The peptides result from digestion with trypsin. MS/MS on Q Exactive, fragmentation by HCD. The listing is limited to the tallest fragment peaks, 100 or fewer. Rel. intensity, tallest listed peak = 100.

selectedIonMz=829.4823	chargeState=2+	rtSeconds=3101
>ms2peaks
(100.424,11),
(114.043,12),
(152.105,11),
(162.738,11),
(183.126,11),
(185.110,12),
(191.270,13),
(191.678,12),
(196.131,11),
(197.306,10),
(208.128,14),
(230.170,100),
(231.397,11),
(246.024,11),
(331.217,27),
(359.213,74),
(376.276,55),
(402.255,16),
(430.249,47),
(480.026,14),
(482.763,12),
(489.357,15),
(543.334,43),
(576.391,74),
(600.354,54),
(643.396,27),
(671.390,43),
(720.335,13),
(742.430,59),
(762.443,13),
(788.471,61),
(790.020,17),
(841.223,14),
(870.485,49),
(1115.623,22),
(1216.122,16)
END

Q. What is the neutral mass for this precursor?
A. Take the m/z, subtract 1.00728, multiply what remains by 2, and you get 1656.950 Da.

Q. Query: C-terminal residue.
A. Lysine [K].

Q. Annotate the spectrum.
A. 376.28 y1 +K[TMT6plex], 489.36 y2 +L, 576.39 y3 +S, 788.47 y5 +PD, 1115.62 y9, 359.21 b1 +[TMT6plex]-E, 430.25 b2 +A, 543.33 b3 +L, 600.35 b4 +G, 671.39 b5 +A, 742.43 b6 +A, 870.49 b7 +Q, 331.22 a1, 402.26 a2, 643.40 a5, 230.17 intact tag

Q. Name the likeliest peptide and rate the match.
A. [TMT6plex]-EALGAAQPDSLK[TMT6plex] - 99%

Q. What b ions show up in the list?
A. b1, b2, b3, b4, b5, b6 and b7.

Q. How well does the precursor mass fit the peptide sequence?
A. Expected m/z 829.4799; deviation +2.9 ppm.

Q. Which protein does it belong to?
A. Cullin associated and neddylation dissociated 2 (putative) (CAND2, A0A5F9DT47), residues 951 to 962.

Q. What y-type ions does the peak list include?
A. y1, y2, y3, y5 and y9.